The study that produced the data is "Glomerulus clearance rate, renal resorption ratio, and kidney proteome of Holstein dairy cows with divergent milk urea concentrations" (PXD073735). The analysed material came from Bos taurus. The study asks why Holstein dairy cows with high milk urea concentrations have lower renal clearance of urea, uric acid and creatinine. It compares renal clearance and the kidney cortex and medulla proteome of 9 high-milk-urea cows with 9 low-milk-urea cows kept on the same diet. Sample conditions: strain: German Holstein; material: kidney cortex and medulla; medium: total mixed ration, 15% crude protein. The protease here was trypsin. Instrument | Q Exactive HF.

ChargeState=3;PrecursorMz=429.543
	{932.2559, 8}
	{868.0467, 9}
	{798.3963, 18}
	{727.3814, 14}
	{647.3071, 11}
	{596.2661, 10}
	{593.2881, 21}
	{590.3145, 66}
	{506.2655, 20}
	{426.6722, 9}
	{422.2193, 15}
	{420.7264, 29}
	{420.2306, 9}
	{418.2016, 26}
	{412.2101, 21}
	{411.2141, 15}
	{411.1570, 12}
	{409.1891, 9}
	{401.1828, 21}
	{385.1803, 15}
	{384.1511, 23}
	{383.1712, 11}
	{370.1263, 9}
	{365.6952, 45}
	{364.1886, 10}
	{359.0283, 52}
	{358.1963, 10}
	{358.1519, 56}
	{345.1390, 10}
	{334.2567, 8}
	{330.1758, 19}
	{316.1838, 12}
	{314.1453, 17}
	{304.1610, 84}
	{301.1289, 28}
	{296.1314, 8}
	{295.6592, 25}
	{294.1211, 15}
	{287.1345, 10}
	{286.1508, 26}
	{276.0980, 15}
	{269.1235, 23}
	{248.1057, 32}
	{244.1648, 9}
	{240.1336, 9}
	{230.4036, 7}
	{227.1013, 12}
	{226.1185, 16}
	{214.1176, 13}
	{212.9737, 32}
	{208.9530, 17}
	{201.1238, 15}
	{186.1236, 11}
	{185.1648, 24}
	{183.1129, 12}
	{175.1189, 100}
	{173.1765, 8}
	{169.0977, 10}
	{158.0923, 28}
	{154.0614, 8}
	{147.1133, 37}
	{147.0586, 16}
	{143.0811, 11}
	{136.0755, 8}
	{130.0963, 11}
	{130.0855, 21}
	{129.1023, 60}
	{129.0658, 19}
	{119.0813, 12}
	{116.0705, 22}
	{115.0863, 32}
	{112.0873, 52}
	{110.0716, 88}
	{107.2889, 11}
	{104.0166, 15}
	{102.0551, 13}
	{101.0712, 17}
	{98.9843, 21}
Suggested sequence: TC(pam)NVAHPASSTK - near certain
Modified residues: propionamide on C2
Formula: C52H87N17O19S
Calculated monoisotopic mass: 1285.6085 Da
Intensity explained: 27%
Bond coverage: 7 of 11
Termini: one end was not made by the enzyme
Fragment ions: 110.0716 is H immonium, 116.0705 is y2-NH3^2, 129.1023 is y1-H2O, 130.0855 is y1-NH3, 147.1133 is y1, 248.1057 is a2, 276.0980 is b2, 295.6592 is y6^2, 364.1886 is y7^2, 422.2193 is y4, 506.2655 is y10^2, 590.3145 is y6, 593.2881 is y11^2, 727.3814 is y7, 798.3963 is y8